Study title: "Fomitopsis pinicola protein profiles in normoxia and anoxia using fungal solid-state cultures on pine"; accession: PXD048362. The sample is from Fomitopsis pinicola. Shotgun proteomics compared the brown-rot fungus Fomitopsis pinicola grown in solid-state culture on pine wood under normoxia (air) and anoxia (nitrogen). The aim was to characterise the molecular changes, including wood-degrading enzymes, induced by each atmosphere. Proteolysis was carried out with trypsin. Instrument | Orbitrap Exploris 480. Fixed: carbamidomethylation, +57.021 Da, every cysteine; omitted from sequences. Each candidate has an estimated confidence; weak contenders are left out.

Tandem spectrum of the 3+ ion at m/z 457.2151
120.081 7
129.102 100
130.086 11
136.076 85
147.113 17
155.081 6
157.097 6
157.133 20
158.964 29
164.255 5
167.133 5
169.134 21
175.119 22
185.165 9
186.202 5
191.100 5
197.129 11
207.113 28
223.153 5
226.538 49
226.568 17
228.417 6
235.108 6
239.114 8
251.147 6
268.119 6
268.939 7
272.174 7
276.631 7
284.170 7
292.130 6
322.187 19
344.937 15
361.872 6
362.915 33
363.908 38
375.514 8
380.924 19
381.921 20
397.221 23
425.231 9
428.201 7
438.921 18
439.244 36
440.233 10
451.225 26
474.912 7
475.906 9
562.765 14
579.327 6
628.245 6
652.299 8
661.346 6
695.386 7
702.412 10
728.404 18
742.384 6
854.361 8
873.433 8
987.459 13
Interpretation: SGTHNMYKEFR - 0.99
Mods: none
Theoretical neutral mass: 1368.6245 Da
Matched intensity: 24%
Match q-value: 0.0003
Order taken from the database: G2-T3
Fragment annotation: 175.119 -> y1, 322.187 -> y2, 451.225 -> y3, 579.327 -> y4, 742.384 -> y5, 873.433 -> y6, 987.459 -> y7, 562.765 -> y8^2, 375.514 -> y8^3, 428.201 -> y10^3, 628.245 -> b6, 120.081 -> Imm-F, 136.076 -> Imm-Y